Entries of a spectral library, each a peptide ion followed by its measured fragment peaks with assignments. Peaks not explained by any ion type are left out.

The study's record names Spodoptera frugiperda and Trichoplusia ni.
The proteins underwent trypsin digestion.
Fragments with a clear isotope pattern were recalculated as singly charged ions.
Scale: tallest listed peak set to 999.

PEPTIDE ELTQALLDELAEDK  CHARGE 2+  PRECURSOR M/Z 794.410
<pre>
1) 129.102  160 (y1-H2O)
2) 130.086  90 (y1-NH3)
3) 147.113  212 (y1)
4) 185.129  93 (int(AL))
5) 200.103  99 (int(QA))
6) 201.087  74 (int(AE))
7) 212.103  319 (int(TQ-H2O))
8) 215.139  999 (a2)
9) 225.123  255 (b2-H2O)
10) 229.118  59 (int(LD))
11) 230.114  687 (int(TQ))
12) 243.134  443 (b2)
13) 244.132  60 (y2-H2O)
14) 245.077  115 (int(DE))
15) 262.140  414 (y2)
16) 301.151  325 (int(TQA))
17) 314.171  106 (int(ELA))
18) 325.187  206 (int(LTQ-H2O))
19) 326.170  420 (b3-H2O)
20) 343.198  122 (int(LTQ))
21) 344.179  80 (b3)
22) 358.162  320 (int(LDE))
23) 373.172  253 (y3-H2O)
24) 391.182  251 (y3)
25) 414.234  112 (int(LTQA))
26) 429.198  229 (int(DELA))
27) 454.230  243 (b4-H2O)
28) 462.220  534 (y4)
29) 471.244  170 (int(LLDE))
30) 525.266  389 (b5-H2O)
31) 543.279  153 (b5)
32) 575.306  293 (y5)
33) 638.351  74 (b6-H2O)
34) 686.336  87 (y6-H2O)
35) 704.346  318 (y6)
36) 819.372  602 (y7)
37) 932.456  790 (y8)
38) 1045.541  668 (y9)
39) 1116.578  715 (y10)
40) 1226.625  115 (y11-H2O)
41) 1227.610  167 (y11-NH3)
42) 1244.637  95 (y11)
43) 1345.686  162 (y12)
</pre>
Estimated probability: 0.99

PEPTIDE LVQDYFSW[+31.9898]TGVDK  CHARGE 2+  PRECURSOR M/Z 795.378
<pre>
1) 120.081  423 (immonium F)
2) 129.102  119 (y1-H2O)
3) 130.086  84 (y1-NH3)
4) 136.076  370 (immonium Y)
5) 147.113  166 (y1)
6) 185.165  999 (a2)
7) 213.160  286 (b2)
8) 216.097  60 (int(QD-CO))
9) 228.134  96 (int(VQ))
10) 235.107  33 (int(FS))
11) 244.093  349 (int(QD))
12) 244.129  47 (y2-H2O)
13) 262.140  341 (y2)
14) 279.097  78 (int(DY))
15) 283.144  61 (int(YF-CO))
16) 306.108  54 (int(SW[+31.9898]))
17) 311.138  35 (int(YF))
18) 341.219  70 (b3)
19) 343.161  86 (int(VQD))
20) 361.207  71 (y3)
21) 373.171  56 (int(TGVD))
22) 407.156  190 (int(QDY))
23) 418.230  255 (y4)
24) 426.165  47 (int(DYF))
25) 456.246  60 (b4)
26) 464.178  48 (int(SW[+31.9898]TG))
27) 519.278  230 (y5)
28) 554.223  41 (int(QDYF))
29) 720.319  141 (y6-NH3)
30) 737.345  120 (y6)
31) 806.368  34 (y7-H2O)
32) 824.378  522 (y7)
33) 953.436  43 (y8-H2O)
34) 971.446  410 (y8)
35) 1134.508  263 (y9)
36) 1249.536  250 (y10)
37) 1359.583  208 (y11-H2O)
38) 1377.593  73 (y11)
</pre>
Estimated probability: 0.90

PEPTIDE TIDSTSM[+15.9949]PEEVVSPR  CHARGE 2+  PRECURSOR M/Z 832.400
<pre>
1) 175.119  175 (y1)
2) 187.144  645 (a2)
3) 201.123  72 (int(ID-CO))
4) 203.066  44 (int(DS))
5) 215.139  165 (b2)
6) 229.117  40 (int(ID))
7) 272.172  124 (y2)
8) 312.153  35 (b3-H2O)
9) 330.166  122 (b3)
10) 356.145  33 (int(PEE))
11) 359.203  200 (y3)
12) 399.188  36 (b4-H2O)
13) 455.214  38 (int(PEEV))
14) 458.272  87 (y4)
15) 557.341  103 (y5)
16) 686.384  95 (y6)
17) 773.356  138 (y14-NH3²⁺)
18) 912.480  999 (y8)
19) 1082.548  214 (y10-CH4SO)
20) 1146.548  99 (y10)
21) 1183.595  71 (y11-CH4SO)
22) 1247.600  30 (y11)
23) 1270.627  89 (y12-CH4SO)
24) 1385.654  167 (y13-CH4SO)
25) 1449.656  63 (y13)
</pre>
Estimated probability: 0.90

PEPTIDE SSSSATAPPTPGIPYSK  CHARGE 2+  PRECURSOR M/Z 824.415
<pre>
1) 129.102  62 (y1-H2O)
2) 130.086  29 (y1-NH3)
3) 136.076  27 (immonium Y)
4) 147.113  45 (y1)
5) 155.082  42 (int(PG))
6) 157.061  48 (b2-H2O)
7) 159.076  30 (int(SA))
8) 173.092  34 (int(AT))
9) 175.072  60 (b2)
10) 216.134  30 (y2-H2O)
11) 233.129  31 (int(PY-CO))
12) 234.145  111 (y2)
13) 244.093  72 (b3-H2O)
14) 261.124  44 (int(PY))
15) 268.166  37 (int(PGI))
16) 278.149  44 (int(PPT-H2O))
17) 296.160  125 (int(PPT))
18) 331.124  31 (b4-H2O)
19) 348.158  35 (int(PYS))
20) 397.208  39 (y3)
21) 402.160  40 (b5-H2O)
22) 450.236  57 (int(PPTPG))
23) 466.265  26 (int(PTPGI))
24) 476.251  42 (y4-H2O)
25) 494.261  563 (y4)
26) 503.208  53 (b6-H2O)
27) 521.217  29 (b6)
28) 563.319  311 (int(PPTPGI))
29) 574.246  61 (b7-H2O)
30) 761.419  348 (y7)
31) 862.466  59 (y8)
32) 959.521  80 (y9)
33) 1038.555  35 (y10-H2O)
34) 1056.572  999 (y10)
35) 1228.661  27 (y12)
</pre>
Estimated probability: 0.99

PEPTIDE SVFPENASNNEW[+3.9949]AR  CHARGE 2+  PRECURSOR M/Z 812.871
<pre>
1) 120.081  769 (immonium F)
2) 158.092  33 (y1-NH3)
3) 159.077  24 (int(AS))
4) 159.113  382 (a2)
5) 175.119  177 (y1)
6) 186.088  22 (int(NA))
7) 187.108  394 (b2)
8) 199.108  251 (int(PE-CO))
9) 217.134  71 (int(FP-CO))
10) 227.102  292 (int(PE))
11) 244.093  31 (int(EN))
12) 245.128  75 (int(FP))
13) 246.156  76 (y2)
14) 334.177  43 (b3)
15) 341.146  209 (int(PEN))
16) 374.170  36 (int(FPE))
17) 412.180  75 (int(PENA))
18) 419.202  127 (y3-NH3)
19) 436.231  129 (y3)
20) 488.217  23 (int(FPEN))
21) 565.274  56 (y4)
22) 662.289  29 (y5-NH3)
23) 679.317  102 (y5)
24) 793.358  145 (y6)
25) 863.365  41 (y7-NH3)
26) 880.390  474 (y7)
27) 951.427  289 (y8)
28) 1048.448  84 (y9-NH3)
29) 1065.470  522 (y9)
30) 1176.493  100 (y10-H2O)
31) 1194.512  293 (y10)
32) 1274.542  202 (y11-NH3)
33) 1291.565  999 (y11)
34) 1421.611  30 (y12-NH3)
35) 1438.632  107 (y12)
</pre>
Estimated probability: 0.90